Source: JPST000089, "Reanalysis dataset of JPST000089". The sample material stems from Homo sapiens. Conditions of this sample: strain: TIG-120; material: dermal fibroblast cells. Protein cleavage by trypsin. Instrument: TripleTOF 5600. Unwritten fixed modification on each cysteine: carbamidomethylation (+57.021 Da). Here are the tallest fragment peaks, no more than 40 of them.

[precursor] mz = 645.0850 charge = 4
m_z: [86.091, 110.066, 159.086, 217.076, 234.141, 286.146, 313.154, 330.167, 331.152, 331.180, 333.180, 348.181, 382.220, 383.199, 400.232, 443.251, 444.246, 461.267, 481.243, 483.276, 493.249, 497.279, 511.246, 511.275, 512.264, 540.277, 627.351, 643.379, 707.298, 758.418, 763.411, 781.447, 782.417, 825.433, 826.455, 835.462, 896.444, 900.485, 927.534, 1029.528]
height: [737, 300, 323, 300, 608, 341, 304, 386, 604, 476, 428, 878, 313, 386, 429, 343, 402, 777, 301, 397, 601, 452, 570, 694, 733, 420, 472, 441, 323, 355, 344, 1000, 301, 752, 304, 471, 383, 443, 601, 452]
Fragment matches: 333.18 (y3), 331.18 (y6²⁺), 758.42 (y7), 900.49 (y9), 1029.53 (y10), 286.15 (b2), 383.20 (b3), 511.28 (b4), 835.46 (b7), 493.25 (b4-H2O)
Proposed peptide: ERPQPVQAFSSALHEAAPSQLEGK
Conf.: high
Formula: C112H177N33O37; Precursor mass error: +4.9 ppm; Intensity explained: 24%; Backbone bonds with an ion: 9 of 23; Observed mass: 2576.311 Da; Residues the ladder does not order: E1-R2, P5-Q7, A8-H14, S19-L21, E22-K24